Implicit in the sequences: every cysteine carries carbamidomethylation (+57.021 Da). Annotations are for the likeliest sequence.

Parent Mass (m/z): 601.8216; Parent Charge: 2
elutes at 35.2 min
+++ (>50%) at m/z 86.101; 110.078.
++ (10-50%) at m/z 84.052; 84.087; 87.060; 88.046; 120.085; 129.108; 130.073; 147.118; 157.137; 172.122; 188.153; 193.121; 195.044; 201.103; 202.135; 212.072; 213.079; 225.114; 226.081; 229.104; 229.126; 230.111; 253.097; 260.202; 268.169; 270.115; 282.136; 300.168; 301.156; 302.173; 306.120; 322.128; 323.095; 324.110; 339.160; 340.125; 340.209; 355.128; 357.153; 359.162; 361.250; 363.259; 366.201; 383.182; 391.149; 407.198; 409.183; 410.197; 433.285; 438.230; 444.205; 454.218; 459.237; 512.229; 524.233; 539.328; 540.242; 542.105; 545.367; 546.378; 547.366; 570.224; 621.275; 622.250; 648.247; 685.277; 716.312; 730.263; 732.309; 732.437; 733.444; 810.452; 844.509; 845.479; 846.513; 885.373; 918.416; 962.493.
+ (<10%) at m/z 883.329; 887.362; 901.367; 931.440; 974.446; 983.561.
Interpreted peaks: 147.118 y1 | 201.103 a2 | 212.072 b2-NH3 | 260.202 y2 | 340.125 b3-NH3 | 357.153 b3 | 846.513 y8
Best match: NNQTSLGEVLK (confidence 90%)
PTMs: none
Molecular formula: C50H87N15O19
Calculated mass: 1201.6303 Da
Matched intensity: 11%
Backbone bonds with an ion: 3 of 10
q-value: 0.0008
Observed mass: 1201.629 Da
Stretches of unproven order: N1-Q3, T4-V9

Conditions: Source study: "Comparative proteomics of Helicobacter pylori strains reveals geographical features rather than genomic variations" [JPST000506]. Sample details: organism: Helicobacter pylori. Peptides were generated by digestion with trypsin.